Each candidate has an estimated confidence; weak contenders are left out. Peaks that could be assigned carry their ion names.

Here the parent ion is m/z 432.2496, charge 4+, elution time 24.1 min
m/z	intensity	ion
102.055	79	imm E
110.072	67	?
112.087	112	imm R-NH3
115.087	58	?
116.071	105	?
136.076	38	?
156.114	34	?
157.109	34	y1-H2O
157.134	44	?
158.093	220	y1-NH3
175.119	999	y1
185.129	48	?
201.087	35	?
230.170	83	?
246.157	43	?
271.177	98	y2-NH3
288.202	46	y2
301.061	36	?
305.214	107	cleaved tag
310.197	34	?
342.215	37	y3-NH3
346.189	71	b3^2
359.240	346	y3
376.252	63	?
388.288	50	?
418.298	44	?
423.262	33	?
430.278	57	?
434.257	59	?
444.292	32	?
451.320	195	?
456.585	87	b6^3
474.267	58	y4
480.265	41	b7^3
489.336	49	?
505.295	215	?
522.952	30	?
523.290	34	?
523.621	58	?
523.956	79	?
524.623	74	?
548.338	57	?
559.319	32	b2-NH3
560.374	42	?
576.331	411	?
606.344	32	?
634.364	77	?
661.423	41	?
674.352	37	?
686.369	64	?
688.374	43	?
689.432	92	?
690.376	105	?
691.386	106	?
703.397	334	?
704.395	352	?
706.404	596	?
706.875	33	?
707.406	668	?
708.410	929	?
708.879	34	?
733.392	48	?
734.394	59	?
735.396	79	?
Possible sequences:
- [TMTpro]-RDDEK[TMTpro]DAIR (0.99)
Mods: a TMTpro tag on the N-terminus and a TMTpro tag on K5
Chemical formula: C60[13C]14H126N18[15N]4O24
Precursor error: +1.5 ppm
Bonds covered: 5 of 8
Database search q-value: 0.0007

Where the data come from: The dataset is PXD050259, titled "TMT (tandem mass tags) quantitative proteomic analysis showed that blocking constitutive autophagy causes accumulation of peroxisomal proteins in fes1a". Taxon: Arabidopsis thaliana. Conditions of this sample: material: seedlings; medium: MS solid medium. The protease used was trypsin. Fragment spectra were generated by HCD and measured on Q Exactive HF.